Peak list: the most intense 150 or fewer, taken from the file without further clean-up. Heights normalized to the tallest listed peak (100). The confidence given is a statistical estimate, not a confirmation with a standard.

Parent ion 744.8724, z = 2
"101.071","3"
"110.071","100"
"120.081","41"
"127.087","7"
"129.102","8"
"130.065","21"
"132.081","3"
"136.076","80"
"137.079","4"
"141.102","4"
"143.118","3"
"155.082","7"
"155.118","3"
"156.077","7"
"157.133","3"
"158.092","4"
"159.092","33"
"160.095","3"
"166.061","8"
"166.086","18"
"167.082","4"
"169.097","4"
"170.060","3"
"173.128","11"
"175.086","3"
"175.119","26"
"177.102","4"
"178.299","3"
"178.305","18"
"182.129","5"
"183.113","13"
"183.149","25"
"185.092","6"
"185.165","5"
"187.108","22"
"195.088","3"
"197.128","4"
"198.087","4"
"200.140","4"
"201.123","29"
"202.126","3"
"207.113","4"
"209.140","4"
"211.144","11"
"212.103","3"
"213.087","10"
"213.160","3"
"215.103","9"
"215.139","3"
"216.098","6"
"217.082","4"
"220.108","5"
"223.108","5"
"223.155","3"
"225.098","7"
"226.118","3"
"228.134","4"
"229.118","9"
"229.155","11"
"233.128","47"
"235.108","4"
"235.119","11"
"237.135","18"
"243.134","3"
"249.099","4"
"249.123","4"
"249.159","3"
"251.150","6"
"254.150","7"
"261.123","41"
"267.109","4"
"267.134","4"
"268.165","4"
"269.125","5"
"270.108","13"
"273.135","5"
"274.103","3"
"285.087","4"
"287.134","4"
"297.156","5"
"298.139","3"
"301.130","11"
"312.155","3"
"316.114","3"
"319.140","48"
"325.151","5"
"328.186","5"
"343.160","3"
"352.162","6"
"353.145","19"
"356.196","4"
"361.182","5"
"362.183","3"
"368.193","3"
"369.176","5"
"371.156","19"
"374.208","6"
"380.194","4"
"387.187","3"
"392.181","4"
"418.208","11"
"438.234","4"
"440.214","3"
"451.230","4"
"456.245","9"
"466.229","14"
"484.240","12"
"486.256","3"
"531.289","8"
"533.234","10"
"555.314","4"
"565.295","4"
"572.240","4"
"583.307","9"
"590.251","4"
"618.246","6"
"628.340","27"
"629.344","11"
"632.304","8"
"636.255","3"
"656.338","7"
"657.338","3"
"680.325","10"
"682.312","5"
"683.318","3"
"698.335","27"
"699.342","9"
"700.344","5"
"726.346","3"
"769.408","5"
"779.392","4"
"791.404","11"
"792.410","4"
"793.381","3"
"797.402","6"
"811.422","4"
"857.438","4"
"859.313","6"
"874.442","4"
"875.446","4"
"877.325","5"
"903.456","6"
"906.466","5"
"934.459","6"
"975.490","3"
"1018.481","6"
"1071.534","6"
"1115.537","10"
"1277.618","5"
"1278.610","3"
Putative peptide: YPLPDGTIVDVHY
Certainty: confident
Formula: C70H101N15O21
Calculated monoisotopic mass: 1487.7296 Da
Precursor error: +0.4 ppm
Intensity explained: 35%
Cleavages seen: 8 of 12
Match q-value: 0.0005
Protein: Uncharacterized protein (O3P69_013893, A0AAW0SRN3)
Protein's organism: Scylla paramamosain
Observed mass: 1487.730 Da
Order taken from the database: Y1-P2, G6-I8, H12-Y13
Explained peaks:
immonium H 110.071
immonium Y 136.076
immonium Y iso1 137.079
a2 233.128
b2 261.123
int PDG 270.108
int DGT 274.103
y2-H2O 301.130
y2 319.140
int IVD 328.186
int DVH 352.162
b3-H2O 356.196
int PDGT 371.156
b3 374.208
int DGTI 387.187
y3 418.208
int VDVH 451.230
int PDGTI 484.240
y4 533.234
int PDGTIV 583.307
y5 632.304
b7-H2O 726.346
b8 857.438
y8 903.456
y9 1018.481
b10 1071.534
y10 1115.537

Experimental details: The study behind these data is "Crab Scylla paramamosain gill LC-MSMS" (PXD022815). The specimen is from Scylla paramamosain. Digested with trypsin. Precursors were fragmented using HCD; instrument: Orbitrap Fusion Lumos.